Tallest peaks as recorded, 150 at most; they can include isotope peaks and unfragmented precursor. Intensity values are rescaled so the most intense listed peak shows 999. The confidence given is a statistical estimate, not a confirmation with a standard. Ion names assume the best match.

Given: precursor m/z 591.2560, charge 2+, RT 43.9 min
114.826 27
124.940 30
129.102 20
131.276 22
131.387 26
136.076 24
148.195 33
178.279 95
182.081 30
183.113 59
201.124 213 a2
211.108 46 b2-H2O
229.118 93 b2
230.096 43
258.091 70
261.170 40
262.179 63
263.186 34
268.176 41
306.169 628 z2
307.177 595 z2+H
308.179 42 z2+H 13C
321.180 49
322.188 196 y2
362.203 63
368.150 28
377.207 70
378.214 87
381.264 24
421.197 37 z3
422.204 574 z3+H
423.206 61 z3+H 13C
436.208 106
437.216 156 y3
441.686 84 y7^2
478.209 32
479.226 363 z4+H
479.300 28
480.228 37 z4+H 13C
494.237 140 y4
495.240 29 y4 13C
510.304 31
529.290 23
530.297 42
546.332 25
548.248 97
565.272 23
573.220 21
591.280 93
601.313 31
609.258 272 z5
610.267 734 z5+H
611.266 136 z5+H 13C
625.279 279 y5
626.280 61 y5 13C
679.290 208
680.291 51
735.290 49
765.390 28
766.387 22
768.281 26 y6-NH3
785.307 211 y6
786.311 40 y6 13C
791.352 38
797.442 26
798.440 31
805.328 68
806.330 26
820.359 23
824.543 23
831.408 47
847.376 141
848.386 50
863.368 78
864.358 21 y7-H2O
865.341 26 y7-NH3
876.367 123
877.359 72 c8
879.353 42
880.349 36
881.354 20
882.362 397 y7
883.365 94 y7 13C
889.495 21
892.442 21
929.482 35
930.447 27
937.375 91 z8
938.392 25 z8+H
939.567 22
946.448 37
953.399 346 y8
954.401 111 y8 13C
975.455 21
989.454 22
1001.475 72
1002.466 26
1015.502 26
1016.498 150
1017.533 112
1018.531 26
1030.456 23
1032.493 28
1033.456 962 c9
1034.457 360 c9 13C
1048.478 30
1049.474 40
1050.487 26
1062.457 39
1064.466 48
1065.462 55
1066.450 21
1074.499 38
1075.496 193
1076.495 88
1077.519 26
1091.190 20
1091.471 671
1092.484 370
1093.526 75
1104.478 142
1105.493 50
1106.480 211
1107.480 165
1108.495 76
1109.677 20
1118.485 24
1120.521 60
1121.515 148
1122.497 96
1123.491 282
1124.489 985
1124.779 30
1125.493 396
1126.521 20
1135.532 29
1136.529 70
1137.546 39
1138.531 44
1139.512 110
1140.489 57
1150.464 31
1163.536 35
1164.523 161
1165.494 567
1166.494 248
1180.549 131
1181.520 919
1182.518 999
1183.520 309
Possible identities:
- EVAPC[+57.0215]MGDRF (prob. 99%)
Explained intensity: 40%; Bond coverage: 8 of 9; Source protein: Sperm-associated antigen 5 (SPAG5, Q96R06); Location: 173-182; Taxon: Homo sapiens; Observed mass: 1180.497 Da; Order not fixed by the main ion series: E1-V2

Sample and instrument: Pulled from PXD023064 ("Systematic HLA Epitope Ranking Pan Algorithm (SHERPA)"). The sample material stems from Homo sapiens. Digestion enzyme: none used. Instrument = Orbitrap Fusion Lumos; fragmentation = EThcD.